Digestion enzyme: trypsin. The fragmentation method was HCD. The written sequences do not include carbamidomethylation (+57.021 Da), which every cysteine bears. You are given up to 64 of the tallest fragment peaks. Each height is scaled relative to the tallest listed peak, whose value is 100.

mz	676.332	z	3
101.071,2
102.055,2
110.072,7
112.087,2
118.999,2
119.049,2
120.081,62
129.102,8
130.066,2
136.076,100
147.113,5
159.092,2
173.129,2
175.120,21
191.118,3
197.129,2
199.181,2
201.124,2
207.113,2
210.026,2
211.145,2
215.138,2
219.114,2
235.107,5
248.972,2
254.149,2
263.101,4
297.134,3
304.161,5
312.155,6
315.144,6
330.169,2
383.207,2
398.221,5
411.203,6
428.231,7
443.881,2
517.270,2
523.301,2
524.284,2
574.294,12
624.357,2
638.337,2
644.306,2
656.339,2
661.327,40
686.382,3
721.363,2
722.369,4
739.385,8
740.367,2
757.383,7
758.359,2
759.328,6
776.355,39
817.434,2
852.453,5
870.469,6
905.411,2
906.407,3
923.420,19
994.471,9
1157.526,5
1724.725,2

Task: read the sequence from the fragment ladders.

The precursor m/z of 676.332 at charge 3+ translates to a neutral mass of 2025.974 Da.

y series, C-terminal end first, starting from the mass of water plus a proton (19.018):
y1 175.120: +156.102 = R
y2 304.161: +129.041 = E
y4 517.270: +213.109 = a gap, perhaps G + R, or N + V
y5 574.294: +57.024 = G
y6 661.327: +87.033 = S
y7 776.355: +115.028 = possibly D
y8 923.420: +147.065 = F
y9 994.471: +71.051 = A
y10 1157.526: +163.055 = Y
The whole peptide (MH+) lies 869.46 above the last y ion, matching a gap, not read here

b-ion series, N-terminus onward, starting at 1.007 (a proton):
b2 315.144: +314.137 = a gap, perhaps Q + W
b3 428.231: +113.087 = L/I
b5 656.339: +228.108 = a gap, perhaps D + L/I, or E + V, or M + P
b6 757.383: +101.044 = T
b7 870.469: +113.086 = L/I

These steps get as far as [314.137 Da]L[228.108 Da]TLYAF[115.028 Da]SG[213.109 Da]ER, leaving the gaps open. L stands for leucine or isoleucine, which have the same mass.

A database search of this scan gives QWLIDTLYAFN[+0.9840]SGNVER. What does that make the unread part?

314.137: QW, 314.138 by calculation
228.108: ID, 228.111 by calculation
115.028: N[+0.9840], 115.027 by calculation
213.109: NV, 213.111 by calculation
Whole peptide: calculated 2025.980 Da, measured 2025.974.

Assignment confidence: firm
Explained peaks:
- 136.076: immonium Y
- 120.081: immonium F
- 661.327: y6
- 776.355: y7
- 175.120: y1
- 923.420: y8
- 574.294: y5
- 994.471: y9
- 739.385: b6-H2O
- 428.231: b3
- 757.383: b6
- 759.328: y7-NH3
- 870.469: b7
- 315.144: b2
- 411.203: b3-NH3
- 852.453: b7-H2O
- 304.161: y2
- 235.107: internal-YA
- 1157.526: y10
- 263.101: internal-FN[+0.9840]
- 191.118: internal-AF-CO
- 906.407: y8-NH3
- 297.134: b2-H2O
- 644.306: y6-NH3
- 101.071: a1
- 517.270: y4
- 215.138: internal-TL
- 207.113: internal-YA-CO
- 112.087: immonium R-NH3
- 638.337: b5-H2O
- 159.092: immonium W
- 102.055: immonium E
- 905.411: y8-H2O
- 740.367: b6-NH3
- 524.284: b4-NH3
- 219.114: internal-AF
- 197.129: internal-TL-H2O
- 523.301: b4-H2O
- 656.339: b5